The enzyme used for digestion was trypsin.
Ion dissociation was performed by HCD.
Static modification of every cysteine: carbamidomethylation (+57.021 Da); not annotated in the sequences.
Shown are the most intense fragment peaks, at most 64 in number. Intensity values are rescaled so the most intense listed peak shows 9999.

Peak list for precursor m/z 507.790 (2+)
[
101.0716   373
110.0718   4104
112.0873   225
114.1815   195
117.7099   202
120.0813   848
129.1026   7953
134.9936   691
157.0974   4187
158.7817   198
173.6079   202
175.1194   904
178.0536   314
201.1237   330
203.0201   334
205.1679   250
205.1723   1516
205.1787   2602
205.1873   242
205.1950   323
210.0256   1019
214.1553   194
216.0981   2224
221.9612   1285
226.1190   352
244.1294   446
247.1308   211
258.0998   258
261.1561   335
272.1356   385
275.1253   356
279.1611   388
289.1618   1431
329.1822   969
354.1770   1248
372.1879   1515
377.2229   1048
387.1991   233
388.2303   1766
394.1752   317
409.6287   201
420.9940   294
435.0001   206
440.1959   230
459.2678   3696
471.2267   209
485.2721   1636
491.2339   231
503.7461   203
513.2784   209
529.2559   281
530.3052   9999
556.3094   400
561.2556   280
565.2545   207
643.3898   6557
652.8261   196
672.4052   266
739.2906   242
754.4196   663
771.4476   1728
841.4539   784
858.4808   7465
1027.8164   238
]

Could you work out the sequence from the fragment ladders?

With m/z 507.790 and charge 2+, the precursor has a neutral mass of 1013.565 Da.

y series from the C-terminal end, starting value H2O + H+ (19.018):
y1 175.1194: +156.1016 = R
y2 289.1618: +114.0424 = N
y3 388.2303: +99.0685 = V
y4 459.2678: +71.0375 = A
y5 530.3052: +71.0374 = A
y6 643.3898: +113.0846 = L/I
y7 771.4476: +128.0578 = Q
y8 858.4808: +87.0332 = S
Intact peptide (MH+) less the final y ion: 156.09 = a gap consistent with R, or G + V

The b ions, taken from the N-terminus, build up from a proton (1.007):
b(n) 157.0974: +156.0901 = a gap consistent with R, or G + V
b(n) 244.1294: +87.0320 = S
b(n) 372.1879: +128.0585 = Q
b(n) 485.2721: +113.0842 = L/I
b(n) 556.3094: +71.0373 = A

Putting the steps together: [156.0901 Da]SQLAAVNR. This is not a full sequence. L is written for L/I.

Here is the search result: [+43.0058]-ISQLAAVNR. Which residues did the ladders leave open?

The gap of 156.0901 is [+43.0058]-I, calculated 156.090.
Whole peptide: calculated 1013.562 Da, measured 1013.565.

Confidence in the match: secure
Identified fragments: 101.0716 = imm. Q, 112.0873 = imm. R-17, 129.1026 = a1, 157.0974 = b1, 175.1194 = y1, 216.0981 = internal SQ, 226.1190 = b2-18, 244.1294 = b2, 272.1356 = y2-17, 289.1618 = y2, 329.1822 = internal SQL, 354.1770 = b3-18, 372.1879 = b3, 388.2303 = y3, 459.2678 = y4, 485.2721 = b4, 513.2784 = y5-17, 530.3052 = y5, 556.3094 = b5, 643.3898 = y6, 754.4196 = y7-17, 771.4476 = y7, 841.4539 = y8-17, 858.4808 = y8